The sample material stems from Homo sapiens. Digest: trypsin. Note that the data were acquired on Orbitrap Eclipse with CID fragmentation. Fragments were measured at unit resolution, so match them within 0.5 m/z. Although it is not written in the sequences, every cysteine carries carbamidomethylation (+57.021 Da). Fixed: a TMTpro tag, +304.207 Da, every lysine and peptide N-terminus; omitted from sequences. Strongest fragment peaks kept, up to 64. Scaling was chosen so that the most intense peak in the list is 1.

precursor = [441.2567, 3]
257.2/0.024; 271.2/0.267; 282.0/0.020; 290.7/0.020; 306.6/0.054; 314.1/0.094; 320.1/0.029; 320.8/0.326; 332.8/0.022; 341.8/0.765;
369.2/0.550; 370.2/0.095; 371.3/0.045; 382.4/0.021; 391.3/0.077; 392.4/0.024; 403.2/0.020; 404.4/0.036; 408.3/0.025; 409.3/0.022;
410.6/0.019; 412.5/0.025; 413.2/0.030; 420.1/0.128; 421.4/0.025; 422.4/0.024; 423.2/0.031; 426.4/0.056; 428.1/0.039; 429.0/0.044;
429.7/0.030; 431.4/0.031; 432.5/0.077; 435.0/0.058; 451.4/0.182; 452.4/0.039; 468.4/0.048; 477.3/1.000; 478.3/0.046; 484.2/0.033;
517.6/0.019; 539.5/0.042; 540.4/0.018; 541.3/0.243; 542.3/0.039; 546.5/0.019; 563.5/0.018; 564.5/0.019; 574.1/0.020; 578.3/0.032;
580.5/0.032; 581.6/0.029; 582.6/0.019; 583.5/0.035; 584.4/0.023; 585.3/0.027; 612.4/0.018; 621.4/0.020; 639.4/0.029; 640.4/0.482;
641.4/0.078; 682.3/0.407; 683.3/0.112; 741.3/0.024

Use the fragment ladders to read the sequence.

Precursor (3+) at m/z 441.2567: neutral mass 1320.748 Da.

The y series is read from the C-terminus and starts from water plus a proton (19.018):
y 369.2: +350.2 = an unread stretch
y 484.2: +115.0 = D
y 585.3: +101.1 = T
y 682.3: +97.0 = P
Last y ion to MH+: 639.5 = an unread stretch

The b series goes from the N-terminus, and its starting value is a proton (1.007):
b1 404.4: +403.4 = V with the terminal +304.21
b2 541.3: +136.9 = H
b3 640.4: +99.1 = V

That gives VHVPTD[350.2]; these steps do not settle the rest.

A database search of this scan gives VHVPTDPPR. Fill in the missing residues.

PPR accounts for the 350.2 gap (calc. 350.207).
Its calculated mass is 1320.747 Da, and the precursor gives 1320.748.

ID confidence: 99%
Identified fragments: b2++ (271.2), b3++ (320.8), y6++ (341.8), y3 (369.2), y3 13C (370.2), b1 (404.4), b5++ (420.1), b6++ (477.3), y4 (484.2), b2 (541.3), b2 13C (542.3), y5 (585.3), b3 (640.4), b3 13C (641.4), y6 (682.3), y6 13C (683.3)